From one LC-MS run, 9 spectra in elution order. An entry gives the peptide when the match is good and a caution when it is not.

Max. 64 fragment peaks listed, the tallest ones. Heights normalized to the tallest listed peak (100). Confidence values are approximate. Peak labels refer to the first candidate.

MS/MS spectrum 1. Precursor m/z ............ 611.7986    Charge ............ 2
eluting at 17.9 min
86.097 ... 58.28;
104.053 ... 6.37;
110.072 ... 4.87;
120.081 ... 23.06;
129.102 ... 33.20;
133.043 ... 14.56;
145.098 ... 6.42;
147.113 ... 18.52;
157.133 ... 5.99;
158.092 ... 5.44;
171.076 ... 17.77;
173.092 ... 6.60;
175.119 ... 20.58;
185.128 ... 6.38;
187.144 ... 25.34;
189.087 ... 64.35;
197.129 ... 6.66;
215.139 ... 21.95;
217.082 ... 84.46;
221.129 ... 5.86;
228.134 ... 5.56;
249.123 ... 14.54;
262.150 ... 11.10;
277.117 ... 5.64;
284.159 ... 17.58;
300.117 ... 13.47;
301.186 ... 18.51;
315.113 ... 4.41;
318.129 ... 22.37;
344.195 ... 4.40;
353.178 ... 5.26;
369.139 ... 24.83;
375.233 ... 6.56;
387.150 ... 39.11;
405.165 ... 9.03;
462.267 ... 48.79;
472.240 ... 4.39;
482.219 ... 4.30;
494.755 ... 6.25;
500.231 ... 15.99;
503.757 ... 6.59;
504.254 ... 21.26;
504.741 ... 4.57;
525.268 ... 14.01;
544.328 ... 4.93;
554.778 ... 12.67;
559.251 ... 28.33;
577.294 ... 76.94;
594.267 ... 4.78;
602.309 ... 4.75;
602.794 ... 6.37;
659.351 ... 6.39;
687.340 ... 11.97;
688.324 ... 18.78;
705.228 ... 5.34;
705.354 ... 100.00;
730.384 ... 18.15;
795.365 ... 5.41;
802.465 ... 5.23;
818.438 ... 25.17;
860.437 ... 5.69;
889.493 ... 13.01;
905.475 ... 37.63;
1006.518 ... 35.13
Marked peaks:
m/z 175.119: y(1) +R
m/z 262.150: y(2) +S
m/z 375.233: y(3) +I
m/z 462.267: y(4) +S
m/z 577.294: y(5) +N[+0.9840]
m/z 705.354: y(6) +Q
m/z 353.178: y(6)²⁺
m/z 818.438: y(7) +I
m/z 905.475: y(8) +S
m/z 1006.518: y(9) +T
m/z 503.757: y(9)²⁺
m/z 217.082: b(2) +SE
m/z 318.129: b(3) +T
m/z 405.165: b(4) +S
m/z 158.092: y(1)-NH3
m/z 687.340: y(6)-H2O
m/z 688.324: y(6)-NH3
m/z 494.755: y(9)-H2O²⁺
m/z 300.117: b(3)-H2O
m/z 387.150: b(4)-H2O
m/z 500.231: b(5)-H2O
m/z 189.087: a(2)
m/z 602.794: precursor-H2O²⁺
m/z 86.097: imm L/I
Match: SETSIQN[+0.9840]SISR
Probability: 99%
PTMs: deamidation on N7
Monoisotopic mass: 1221.5837 Da
Error: -0.9 ppm
Order not fixed by the main ion series: S1-E2

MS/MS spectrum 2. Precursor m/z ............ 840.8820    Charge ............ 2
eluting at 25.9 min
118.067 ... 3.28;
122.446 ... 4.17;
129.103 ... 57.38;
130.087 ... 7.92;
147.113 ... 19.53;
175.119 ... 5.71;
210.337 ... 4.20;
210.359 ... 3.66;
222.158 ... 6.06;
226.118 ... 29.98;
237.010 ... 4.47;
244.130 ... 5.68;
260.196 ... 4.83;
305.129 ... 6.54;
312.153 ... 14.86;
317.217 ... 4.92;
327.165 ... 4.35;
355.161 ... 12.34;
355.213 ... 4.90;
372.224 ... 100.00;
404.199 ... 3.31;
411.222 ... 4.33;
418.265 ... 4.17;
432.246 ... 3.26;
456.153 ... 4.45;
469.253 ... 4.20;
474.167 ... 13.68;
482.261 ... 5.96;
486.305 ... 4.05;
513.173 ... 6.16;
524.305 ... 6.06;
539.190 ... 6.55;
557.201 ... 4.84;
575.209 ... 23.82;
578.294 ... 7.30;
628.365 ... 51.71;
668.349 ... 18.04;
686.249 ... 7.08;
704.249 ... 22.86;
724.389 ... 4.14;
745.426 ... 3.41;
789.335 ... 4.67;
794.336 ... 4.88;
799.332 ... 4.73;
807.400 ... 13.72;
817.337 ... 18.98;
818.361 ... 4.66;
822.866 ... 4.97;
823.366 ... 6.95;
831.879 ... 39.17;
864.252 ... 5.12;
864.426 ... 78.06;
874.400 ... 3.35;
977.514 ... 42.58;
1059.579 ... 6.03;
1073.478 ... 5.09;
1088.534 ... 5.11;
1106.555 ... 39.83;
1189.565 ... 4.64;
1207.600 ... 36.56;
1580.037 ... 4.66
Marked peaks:
m/z 147.113: y(1) +K
m/z 260.196: y(2) +L
m/z 418.265: y(4) +GT
m/z 578.294: y(5) +C[+57.0215]
m/z 807.400: y(7) +TQ
m/z 404.199: y(7)²⁺
m/z 864.426: y(8) +G
m/z 977.514: y(9) +L
m/z 1106.555: y(10) +E
m/z 1207.600: y(11) +T
m/z 668.349: y(12)²⁺ +K
m/z 474.167: b(4)
m/z 575.209: b(5) +T
m/z 704.249: b(6) +E
m/z 817.337: b(7) +L
m/z 129.103: y(1)-H2O
m/z 130.087: y(1)-NH3
m/z 1088.534: y(10)-H2O
m/z 1189.565: y(11)-H2O
m/z 456.153: b(4)-H2O
m/z 557.201: b(5)-H2O
m/z 686.249: b(6)-H2O
m/z 799.332: b(7)-H2O
m/z 831.879: precursor-H2O²⁺
m/z 244.130: int DK
Match: C[+39.9949]SDKTELGTQC[+57.0215]GTLK
Probability: 70%

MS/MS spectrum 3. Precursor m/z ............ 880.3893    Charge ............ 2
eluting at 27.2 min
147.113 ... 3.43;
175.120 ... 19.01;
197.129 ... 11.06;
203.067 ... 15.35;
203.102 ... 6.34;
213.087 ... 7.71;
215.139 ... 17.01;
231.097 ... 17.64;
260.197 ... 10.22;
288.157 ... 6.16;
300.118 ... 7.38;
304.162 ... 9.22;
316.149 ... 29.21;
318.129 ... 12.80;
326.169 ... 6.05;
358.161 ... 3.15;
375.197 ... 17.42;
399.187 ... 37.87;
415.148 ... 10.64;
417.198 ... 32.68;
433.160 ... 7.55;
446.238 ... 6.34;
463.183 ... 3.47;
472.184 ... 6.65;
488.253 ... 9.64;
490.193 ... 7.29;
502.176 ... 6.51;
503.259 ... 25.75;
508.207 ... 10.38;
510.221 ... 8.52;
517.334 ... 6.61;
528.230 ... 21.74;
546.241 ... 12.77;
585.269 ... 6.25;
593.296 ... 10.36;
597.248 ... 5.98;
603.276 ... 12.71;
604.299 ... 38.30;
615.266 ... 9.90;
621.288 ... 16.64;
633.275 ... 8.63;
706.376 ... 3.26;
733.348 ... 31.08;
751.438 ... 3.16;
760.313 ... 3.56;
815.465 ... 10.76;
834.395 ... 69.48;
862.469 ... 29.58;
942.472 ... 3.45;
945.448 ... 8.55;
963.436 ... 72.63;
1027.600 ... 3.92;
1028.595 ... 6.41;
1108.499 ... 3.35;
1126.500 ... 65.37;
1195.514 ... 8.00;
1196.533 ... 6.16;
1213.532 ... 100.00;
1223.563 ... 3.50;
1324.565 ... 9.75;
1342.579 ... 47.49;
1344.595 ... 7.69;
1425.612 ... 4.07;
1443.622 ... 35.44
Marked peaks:
m/z 175.120: y(1) +R
m/z 304.162: y(2) +E
m/z 375.197: y(3) +A
m/z 446.238: y(4) +A
m/z 503.259: y(5) +G
m/z 604.299: y(6) +T
m/z 733.348: y(7) +E
m/z 834.395: y(8) +T
m/z 963.436: y(9) +E
m/z 1126.500: y(10) +Y
m/z 1213.532: y(11) +S
m/z 1342.579: y(12) +E
m/z 1443.622: y(13) +T
m/z 203.067: b(2) +SD
m/z 316.149: b(3) +I
m/z 417.198: b(4) +T
m/z 546.241: b(5) +E
m/z 633.275: b(6) +S
m/z 1108.499: y(10)-H2O
m/z 1195.514: y(11)-H2O
m/z 1324.565: y(12)-H2O
m/z 1425.612: y(13)-H2O
m/z 399.187: b(4)-H2O
m/z 528.230: b(5)-H2O
m/z 615.266: b(6)-H2O
m/z 288.157: a(3)
m/z 197.129: int IT-H2O
m/z 203.102: int TE-CO
m/z 213.087: int TE-H2O
m/z 215.139: int IT
m/z 231.097: int TE
m/z 300.118: int TES-H2O
m/z 318.129: int TES
Match: SDITESYETETGAAER isolated at M+1
Probability: 99%
PTMs: none
Monoisotopic mass: 1757.7592 Da
Order not fixed by the main ion series: S1-D2

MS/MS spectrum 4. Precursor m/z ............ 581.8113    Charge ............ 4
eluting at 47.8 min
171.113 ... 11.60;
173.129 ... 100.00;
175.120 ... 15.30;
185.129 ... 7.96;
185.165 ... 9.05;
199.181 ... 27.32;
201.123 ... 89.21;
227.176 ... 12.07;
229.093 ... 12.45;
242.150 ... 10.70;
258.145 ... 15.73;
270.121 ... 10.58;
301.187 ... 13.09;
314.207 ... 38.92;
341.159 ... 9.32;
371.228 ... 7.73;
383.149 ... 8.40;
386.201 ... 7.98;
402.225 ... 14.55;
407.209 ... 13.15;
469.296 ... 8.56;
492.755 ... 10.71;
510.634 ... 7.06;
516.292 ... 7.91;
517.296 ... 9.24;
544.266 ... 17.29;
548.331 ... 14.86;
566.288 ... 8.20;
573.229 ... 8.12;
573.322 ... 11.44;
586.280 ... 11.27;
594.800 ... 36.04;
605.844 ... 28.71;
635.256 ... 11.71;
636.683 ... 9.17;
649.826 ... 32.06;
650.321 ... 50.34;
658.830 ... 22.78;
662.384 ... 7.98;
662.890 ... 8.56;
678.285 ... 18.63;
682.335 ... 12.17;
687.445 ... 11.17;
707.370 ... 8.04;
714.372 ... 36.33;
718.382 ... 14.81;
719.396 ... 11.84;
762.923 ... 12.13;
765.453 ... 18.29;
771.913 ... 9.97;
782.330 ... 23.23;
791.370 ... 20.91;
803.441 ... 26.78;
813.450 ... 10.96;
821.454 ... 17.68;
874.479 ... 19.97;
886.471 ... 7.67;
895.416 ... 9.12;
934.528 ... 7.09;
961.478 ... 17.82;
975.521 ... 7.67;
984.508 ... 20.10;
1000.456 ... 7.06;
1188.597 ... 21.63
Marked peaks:
m/z 687.445: y(6)
m/z 469.296: y(8)²⁺ +HL
m/z 548.331: y(10)²⁺ +GT
m/z 605.844: y(11)²⁺ +D
m/z 662.384: y(12)²⁺ +I
m/z 762.923: y(14)²⁺ +SN
m/z 636.683: y(17)³⁺ +HFV
m/z 718.382: y(19)³⁺ +NM
m/z 171.113: b(2) +GL
m/z 1000.456: b(9)
m/z 803.441: y(15)-H2O²⁺
m/z 662.890: y(12)²⁺+i
Match: GLNMHFVSNIDGTHLAEVLKK isolated at M+1
Probability: 90%
PTMs: none
Monoisotopic mass: 2322.2154 Da
Order not fixed by the main ion series: G1-L2, N3-M4, H5-V7, S8-N9, G12-T13, H14-L15, A16-K21

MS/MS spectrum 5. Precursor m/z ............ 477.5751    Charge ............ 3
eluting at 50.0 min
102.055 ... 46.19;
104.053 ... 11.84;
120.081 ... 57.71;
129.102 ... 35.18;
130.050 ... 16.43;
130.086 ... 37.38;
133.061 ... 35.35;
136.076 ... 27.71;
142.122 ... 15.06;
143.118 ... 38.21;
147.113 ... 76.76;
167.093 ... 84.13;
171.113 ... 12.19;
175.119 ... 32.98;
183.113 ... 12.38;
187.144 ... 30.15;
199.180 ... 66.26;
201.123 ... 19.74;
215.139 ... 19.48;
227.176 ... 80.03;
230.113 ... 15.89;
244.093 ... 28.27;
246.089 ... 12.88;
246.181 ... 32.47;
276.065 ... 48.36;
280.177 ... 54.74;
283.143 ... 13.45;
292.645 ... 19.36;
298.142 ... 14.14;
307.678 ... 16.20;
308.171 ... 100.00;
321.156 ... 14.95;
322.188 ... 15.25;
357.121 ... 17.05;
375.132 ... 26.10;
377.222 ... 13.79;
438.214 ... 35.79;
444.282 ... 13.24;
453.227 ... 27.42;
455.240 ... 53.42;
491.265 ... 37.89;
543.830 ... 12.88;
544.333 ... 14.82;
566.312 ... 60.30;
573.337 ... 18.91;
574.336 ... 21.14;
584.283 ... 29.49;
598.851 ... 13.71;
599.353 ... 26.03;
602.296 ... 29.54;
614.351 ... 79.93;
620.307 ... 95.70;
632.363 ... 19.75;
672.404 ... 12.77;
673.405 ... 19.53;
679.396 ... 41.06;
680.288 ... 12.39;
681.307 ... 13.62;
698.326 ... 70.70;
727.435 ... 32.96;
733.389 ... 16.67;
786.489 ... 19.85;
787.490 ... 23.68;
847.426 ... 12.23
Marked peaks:
m/z 147.113: y(1) +K
m/z 246.181: y(2) +V
m/z 377.222: y(3) +M
m/z 491.265: y(4) +N
m/z 620.307: y(5) +E
m/z 733.389: y(6) +L
m/z 847.426: y(8) +GG
m/z 308.171: b(2) +[+57.0215]-HL
m/z 455.240: b(3) +F
m/z 584.283: b(4) +E
m/z 292.645: b(4)²⁺
m/z 321.156: b(5)²⁺ +G
m/z 698.326: b(6) +G
m/z 129.102: y(1)-H2O
m/z 130.086: y(1)-NH3
m/z 602.296: y(5)-H2O
m/z 167.093: a(1)
m/z 280.177: a(2)
m/z 143.118: int GL-CO
m/z 171.113: int GL
m/z 244.093: int EN
m/z 246.089: int NM
m/z 357.121: int ENM-H2O
m/z 375.132: int ENM
m/z 102.055: imm E
m/z 104.053: imm M
m/z 120.081: imm F
Match: [+57.0215]-HLFEGGLENMVK
Probability: 55%
Lower-ranked matches: H[+57.0215]LFEGGLENMVK - 20%

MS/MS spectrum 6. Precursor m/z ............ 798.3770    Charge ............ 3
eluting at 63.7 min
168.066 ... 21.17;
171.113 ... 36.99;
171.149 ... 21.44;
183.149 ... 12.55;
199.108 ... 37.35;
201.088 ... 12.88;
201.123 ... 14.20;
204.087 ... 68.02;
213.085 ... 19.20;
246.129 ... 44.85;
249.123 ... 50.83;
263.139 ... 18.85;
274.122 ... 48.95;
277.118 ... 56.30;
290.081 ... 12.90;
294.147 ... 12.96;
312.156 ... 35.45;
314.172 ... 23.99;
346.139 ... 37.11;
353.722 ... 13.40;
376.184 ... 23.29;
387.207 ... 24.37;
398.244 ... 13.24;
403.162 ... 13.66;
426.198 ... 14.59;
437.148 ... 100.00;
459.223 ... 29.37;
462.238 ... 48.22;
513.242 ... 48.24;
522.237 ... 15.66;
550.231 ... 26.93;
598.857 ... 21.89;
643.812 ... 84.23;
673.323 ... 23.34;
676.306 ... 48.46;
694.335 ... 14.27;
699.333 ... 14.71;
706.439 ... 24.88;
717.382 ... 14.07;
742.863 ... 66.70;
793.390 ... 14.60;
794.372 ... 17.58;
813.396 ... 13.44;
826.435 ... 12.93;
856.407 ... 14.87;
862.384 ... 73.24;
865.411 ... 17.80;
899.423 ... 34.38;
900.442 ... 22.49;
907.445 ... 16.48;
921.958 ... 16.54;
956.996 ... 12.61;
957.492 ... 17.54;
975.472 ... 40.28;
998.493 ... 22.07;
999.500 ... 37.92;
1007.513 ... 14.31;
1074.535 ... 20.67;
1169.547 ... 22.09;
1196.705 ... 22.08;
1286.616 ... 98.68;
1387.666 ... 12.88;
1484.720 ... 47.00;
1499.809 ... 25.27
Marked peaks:
m/z 376.184: y(3) +NDK
m/z 513.242: y(4) +H
m/z 676.306: y(5) +Y
m/z 862.384: y(6) +W
m/z 975.472: y(7) +I
m/z 1074.535: y(8) +V
m/z 1286.616: y(10) +PD
m/z 643.812: y(10)²⁺
m/z 1387.666: y(11) +T
m/z 694.335: y(11)²⁺
m/z 1484.720: y(12) +P
m/z 742.863: y(12)²⁺
m/z 793.390: y(13)²⁺ +T
m/z 865.411: y(15)²⁺ +SG
m/z 921.958: y(16)²⁺ +L
m/z 277.118: b(2) +FE
m/z 437.148: b(3) +C[+57.0215]
m/z 550.231: b(4) +L
m/z 856.407: y(15)-H2O²⁺
m/z 249.123: a(2)
m/z 522.237: a(4)
m/z 171.113: int TP-CO
m/z 199.108: int TP
m/z 201.123: int LS
m/z 246.129: int C[+57.0215]L-CO
m/z 274.122: int C[+57.0215]L
m/z 290.081: int EC[+57.0215]
m/z 312.156: int PDV
m/z 387.207: int C[+57.0215]LL
m/z 403.162: int EC[+57.0215]L
Match: FEC[+57.0215]LLSGTPTPDVIWYHNDK isolated at M+1
Probability: 90%
PTMs: carbamidomethylation on C3
Monoisotopic mass: 2391.1205 Da
Order not fixed by the main ion series: F1-E2, S6-G7, P11-D12, N18-K20

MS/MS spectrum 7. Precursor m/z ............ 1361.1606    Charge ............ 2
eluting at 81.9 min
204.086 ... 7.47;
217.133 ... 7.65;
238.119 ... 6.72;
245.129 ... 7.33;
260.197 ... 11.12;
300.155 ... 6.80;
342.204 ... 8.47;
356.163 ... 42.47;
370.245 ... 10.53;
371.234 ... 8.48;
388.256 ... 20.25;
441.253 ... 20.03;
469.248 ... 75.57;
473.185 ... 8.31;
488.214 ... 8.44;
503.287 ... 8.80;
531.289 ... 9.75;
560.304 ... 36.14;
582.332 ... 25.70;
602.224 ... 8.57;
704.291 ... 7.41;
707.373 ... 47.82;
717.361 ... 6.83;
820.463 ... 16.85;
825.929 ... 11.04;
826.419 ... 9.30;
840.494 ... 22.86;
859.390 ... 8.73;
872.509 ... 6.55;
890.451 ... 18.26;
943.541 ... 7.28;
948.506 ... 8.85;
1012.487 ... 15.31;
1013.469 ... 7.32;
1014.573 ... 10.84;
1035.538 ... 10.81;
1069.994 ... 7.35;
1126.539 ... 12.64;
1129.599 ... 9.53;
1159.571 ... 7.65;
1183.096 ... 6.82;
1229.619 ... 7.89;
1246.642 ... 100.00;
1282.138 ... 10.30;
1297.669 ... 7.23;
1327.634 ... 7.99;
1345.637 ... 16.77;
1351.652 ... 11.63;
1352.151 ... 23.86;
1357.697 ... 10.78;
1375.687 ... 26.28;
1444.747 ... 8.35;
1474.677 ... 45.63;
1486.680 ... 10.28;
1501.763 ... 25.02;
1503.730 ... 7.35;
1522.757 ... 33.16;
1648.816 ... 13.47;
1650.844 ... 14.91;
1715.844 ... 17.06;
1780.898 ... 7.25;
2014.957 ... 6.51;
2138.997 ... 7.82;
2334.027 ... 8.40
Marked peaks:
m/z 531.289: y(5)
m/z 840.494: y(8) +PVL
m/z 1297.669: y(12)
m/z 1444.747: y(13) +F
m/z 1501.763: y(14) +G
m/z 1159.571: y(21)²⁺
m/z 238.119: b(3)-H2O
m/z 1351.652: precursor-H2O²⁺
m/z 1352.151: precursor-NH3²⁺
Match: GTPFPFQDTDLGFDLNDPVLNQAAK isolated at M+1
Probability: 85%
PTMs: none
Monoisotopic mass: 2719.3130 Da
Order not fixed by the main ion series: G1-F4, P5-L11, D14-D17, P18-L20, N21-K25

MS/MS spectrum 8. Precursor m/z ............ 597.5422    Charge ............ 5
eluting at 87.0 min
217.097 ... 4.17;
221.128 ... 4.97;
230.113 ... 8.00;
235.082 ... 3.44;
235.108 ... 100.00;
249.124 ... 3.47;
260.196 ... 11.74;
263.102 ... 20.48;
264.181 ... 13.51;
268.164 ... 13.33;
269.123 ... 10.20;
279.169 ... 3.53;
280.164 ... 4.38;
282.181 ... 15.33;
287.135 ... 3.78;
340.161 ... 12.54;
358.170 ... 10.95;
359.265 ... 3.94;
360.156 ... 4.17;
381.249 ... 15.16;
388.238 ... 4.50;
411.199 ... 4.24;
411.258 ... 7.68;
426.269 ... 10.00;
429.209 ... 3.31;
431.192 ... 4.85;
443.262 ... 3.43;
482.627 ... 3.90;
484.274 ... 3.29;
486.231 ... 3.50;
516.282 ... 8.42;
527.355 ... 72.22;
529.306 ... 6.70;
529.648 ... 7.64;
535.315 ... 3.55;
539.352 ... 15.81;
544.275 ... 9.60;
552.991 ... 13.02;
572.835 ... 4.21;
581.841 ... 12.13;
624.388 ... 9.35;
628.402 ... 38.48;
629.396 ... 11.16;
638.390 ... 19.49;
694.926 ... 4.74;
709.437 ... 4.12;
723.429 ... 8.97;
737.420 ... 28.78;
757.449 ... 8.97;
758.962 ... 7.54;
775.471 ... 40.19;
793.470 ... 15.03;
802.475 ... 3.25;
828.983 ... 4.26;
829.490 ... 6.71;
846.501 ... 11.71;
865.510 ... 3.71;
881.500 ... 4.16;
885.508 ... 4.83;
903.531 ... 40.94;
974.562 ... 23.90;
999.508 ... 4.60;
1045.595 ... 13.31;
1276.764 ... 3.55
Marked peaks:
m/z 260.196: y(2) +LK
m/z 359.265: y(3) +V
m/z 527.355: y(5) +PA
m/z 264.181: y(5)²⁺
m/z 628.402: y(6) +T
m/z 775.471: y(7) +F
m/z 388.238: y(7)²⁺
m/z 846.501: y(8) +A
m/z 903.531: y(9) +G
m/z 974.562: y(10) +A
m/z 1045.595: y(11) +A
m/z 263.102: b(2) +DF
m/z 360.156: b(3) +P
m/z 431.192: b(4) +A
m/z 544.275: b(5) +I
m/z 999.508: b(9)
m/z 757.449: y(7)-H2O
m/z 829.490: y(8)-NH3
m/z 885.508: y(9)-H2O
m/z 443.262: y(9)-H2O²⁺
m/z 881.500: b(17)-NH3²⁺
m/z 235.108: a(2)
m/z 516.282: a(5)
m/z 221.128: int FT-CO
m/z 230.113: int ASA
m/z 249.124: int FT
m/z 268.164: int PAV
m/z 282.181: int PAI
m/z 287.135: int GASA
m/z 381.249: int PAIV
m/z 411.258: int PSIL
m/z 426.269: int IKPS
Match: DFPAIVNEIKPSILIGASAAAGAFTPAVLK isolated at M+2
Probability: 90%
PTMs: none
Monoisotopic mass: 2980.6637 Da
Order not fixed by the main ion series: D1-F2, V6-I9, K10-A19, P26-A27, L29-K30

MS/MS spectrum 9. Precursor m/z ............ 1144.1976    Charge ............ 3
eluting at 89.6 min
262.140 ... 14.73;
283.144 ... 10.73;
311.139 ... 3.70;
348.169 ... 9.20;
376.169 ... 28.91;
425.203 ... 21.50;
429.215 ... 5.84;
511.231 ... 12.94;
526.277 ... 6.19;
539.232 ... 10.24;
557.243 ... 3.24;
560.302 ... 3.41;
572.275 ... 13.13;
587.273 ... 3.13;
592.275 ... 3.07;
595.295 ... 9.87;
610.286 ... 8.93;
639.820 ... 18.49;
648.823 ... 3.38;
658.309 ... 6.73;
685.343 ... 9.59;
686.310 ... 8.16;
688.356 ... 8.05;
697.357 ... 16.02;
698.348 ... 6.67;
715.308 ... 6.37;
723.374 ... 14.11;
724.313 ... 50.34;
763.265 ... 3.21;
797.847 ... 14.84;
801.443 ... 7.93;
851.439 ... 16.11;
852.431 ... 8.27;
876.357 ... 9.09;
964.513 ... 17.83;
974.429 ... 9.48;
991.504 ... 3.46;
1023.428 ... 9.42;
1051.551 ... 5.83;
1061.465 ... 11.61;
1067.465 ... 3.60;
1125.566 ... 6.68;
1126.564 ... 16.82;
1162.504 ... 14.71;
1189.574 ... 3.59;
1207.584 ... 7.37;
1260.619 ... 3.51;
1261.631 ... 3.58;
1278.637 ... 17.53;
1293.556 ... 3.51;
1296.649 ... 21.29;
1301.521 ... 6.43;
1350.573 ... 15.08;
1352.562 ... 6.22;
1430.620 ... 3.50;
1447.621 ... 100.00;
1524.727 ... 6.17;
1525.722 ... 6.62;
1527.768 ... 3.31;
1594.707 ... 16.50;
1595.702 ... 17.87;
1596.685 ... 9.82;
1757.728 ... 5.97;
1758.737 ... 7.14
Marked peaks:
m/z 262.140: y(2) +DK
m/z 425.203: y(3) +Y
m/z 572.275: y(4) +F
m/z 685.343: y(5) +L
m/z 974.429: y(7) +C[+57.0215]E
m/z 1061.465: y(8) +S
m/z 1162.504: y(9) +T
m/z 1293.556: y(10) +M
m/z 1350.573: y(11) +G
m/z 1447.621: y(12) +P
m/z 724.313: y(12)²⁺
m/z 1594.707: y(13) +F
m/z 797.847: y(13)²⁺
m/z 1757.728: y(14) +Y
m/z 610.286: b(5)
m/z 723.374: b(6) +I
m/z 851.439: b(8) +GA
m/z 964.513: b(9) +I
m/z 1051.551: b(10) +S
m/z 1296.649: b(13) +SSA
m/z 1524.727: b(15) +PM
m/z 1430.620: y(12)-NH3
m/z 715.308: y(12)-H2O²⁺
m/z 592.275: b(5)-H2O
m/z 1207.584: b(12)-H2O
m/z 1278.637: b(13)-H2O
m/z 283.144: int FY-CO
m/z 311.139: int FY
m/z 376.169: int PMF
m/z 539.232: int PMFY
m/z 1525.722: b(15)+i
m/z 1595.702: y(13)+i
m/z 1758.737: y(14)+i
Match: YPYSVIGAISSSAPMFYFPGMTSC[+57.0215]ELFYDK isolated at M+2
Probability: 98%
PTMs: carbamidomethylation on C24
Monoisotopic mass: 3427.5491 Da
Order not fixed by the main ion series: Y1-V5, G7-A8, S11-A13, P14-M15, C24-E25, D29-K30

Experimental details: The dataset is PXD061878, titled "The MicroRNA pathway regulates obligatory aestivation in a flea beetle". Species of origin: Psylliodes chrysocephalus. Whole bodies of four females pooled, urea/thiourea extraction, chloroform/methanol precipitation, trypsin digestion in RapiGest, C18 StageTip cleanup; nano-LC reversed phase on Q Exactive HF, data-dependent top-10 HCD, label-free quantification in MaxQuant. Experimental condition: material: whole body, adult females (pool of 4). Digestion enzyme: trypsin. Fragmentation was carried out by HCD.